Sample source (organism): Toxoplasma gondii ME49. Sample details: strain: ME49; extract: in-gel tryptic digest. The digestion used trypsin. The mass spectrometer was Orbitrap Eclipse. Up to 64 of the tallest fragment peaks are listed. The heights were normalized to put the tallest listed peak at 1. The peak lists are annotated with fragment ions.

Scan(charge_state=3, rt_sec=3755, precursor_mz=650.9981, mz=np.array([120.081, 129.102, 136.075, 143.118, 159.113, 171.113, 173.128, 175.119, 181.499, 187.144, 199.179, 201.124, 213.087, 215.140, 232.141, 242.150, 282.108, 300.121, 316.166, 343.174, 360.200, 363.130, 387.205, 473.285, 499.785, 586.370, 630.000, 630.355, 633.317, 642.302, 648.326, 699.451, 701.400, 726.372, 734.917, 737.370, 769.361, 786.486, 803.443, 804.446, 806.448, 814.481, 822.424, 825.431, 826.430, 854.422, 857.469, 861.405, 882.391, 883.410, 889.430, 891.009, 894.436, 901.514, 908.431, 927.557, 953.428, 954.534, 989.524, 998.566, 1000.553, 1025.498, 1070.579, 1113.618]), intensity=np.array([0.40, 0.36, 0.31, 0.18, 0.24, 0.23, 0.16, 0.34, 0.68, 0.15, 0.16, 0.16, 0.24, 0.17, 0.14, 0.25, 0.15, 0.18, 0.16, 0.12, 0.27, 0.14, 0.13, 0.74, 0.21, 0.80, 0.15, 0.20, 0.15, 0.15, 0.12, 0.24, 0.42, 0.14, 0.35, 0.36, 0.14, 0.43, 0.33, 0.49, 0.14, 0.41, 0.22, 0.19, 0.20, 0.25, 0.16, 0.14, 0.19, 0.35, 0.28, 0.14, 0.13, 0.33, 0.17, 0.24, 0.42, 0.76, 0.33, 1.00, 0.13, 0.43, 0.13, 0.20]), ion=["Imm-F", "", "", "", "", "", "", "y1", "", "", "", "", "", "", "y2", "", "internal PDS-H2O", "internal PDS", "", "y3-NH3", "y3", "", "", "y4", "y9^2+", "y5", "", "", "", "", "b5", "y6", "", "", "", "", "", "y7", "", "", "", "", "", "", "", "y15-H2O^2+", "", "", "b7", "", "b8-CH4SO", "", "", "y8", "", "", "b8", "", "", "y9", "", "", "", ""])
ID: KPQM(+15.99)FSM(+15.99)APDSLLLQGR
Match probability: 99%
Modified residues: oxidation on M4 and oxidation on M7 | Theoretical neutral mass: 1949.9703 Da | Mass error: +1.1 ppm | Share of listed intensity explained: 37% | Cleavages seen: 11 of 16 | Protein: U5 snRNP-associated subunit, putative (TGME49_205220, S8F2L2) | Residues: 228-244 | Protein's organism: Toxoplasma gondii | Order not fixed by the main ion series: K1-F5, S6-M7